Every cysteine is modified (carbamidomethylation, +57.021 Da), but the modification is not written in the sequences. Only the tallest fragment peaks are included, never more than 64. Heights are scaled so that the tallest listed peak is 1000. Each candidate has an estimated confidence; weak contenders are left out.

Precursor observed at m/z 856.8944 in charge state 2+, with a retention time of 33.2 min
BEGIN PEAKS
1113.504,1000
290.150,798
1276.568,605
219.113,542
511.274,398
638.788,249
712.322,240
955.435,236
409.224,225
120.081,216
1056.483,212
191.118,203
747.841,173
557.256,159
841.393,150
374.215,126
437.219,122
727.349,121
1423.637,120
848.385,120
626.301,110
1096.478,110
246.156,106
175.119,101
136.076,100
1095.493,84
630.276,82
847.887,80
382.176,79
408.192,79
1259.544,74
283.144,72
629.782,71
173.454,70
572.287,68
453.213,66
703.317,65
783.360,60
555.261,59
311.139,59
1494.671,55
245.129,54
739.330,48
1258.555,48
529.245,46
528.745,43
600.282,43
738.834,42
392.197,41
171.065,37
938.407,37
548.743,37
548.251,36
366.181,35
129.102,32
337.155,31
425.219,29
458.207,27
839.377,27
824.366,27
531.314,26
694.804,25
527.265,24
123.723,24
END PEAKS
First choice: FAAFYGTNNTDHQAR
How sure: 99%
Other possibilities: none
Mods: none
Formula: C75H105N23O24
Monoisotopic mass: 1711.7703 Da
Explained intensity: 93%
Bonds covered: 14 of 14
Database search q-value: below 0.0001
Protein match: Formate dehydrogenase, subunit alpha FdhA (fdhA2, A0AA86E0M0)
Residues: 171-185
Stretches of unproven order: none
Identified fragments: imm F 120.081, imm Y 136.076, y1 175.119, a2 191.118, b2 219.113, y2 246.156, int. FY-CO 283.144, b3 290.150, int. FY 311.139, y3 374.215, int. AFY 382.176, a4 409.224, b4 437.219, int. AAFY 453.213, y4 511.274, y9++ 528.745, y9++ M+1 529.245, y10-H2O++ 548.251, y10-NH3++ 548.743, y10++ 557.256, a5 572.287, b5 600.282, y5 626.301, y11-H2O++ 629.782, y11-NH3++ 630.276, y11++ 638.788, y12-H2O++ 703.317, y12++ 712.322, y6 727.349, y13-H2O++ 738.834, y13-NH3++ 739.330, y13++ 747.841, y14++ 783.360, y7-NH3 824.366, y7 841.393, precursor-H2O++ 847.887, precursor-NH3++ 848.385, y8-NH3 938.407, y8 955.435, y9 1056.483, y10-H2O 1095.493, y10-NH3 1096.478, y10 1113.504, y11-H2O 1258.555, y11-NH3 1259.544, y11 1276.568, y12 1423.637, y13 1494.671

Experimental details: Species listed for the study: Sulfurospirillum multivorans and Sulfurospirillum cavolei NBRC 109482. Proteolysis was carried out with trypsin. Acquired on Orbitrap Fusion with HCD.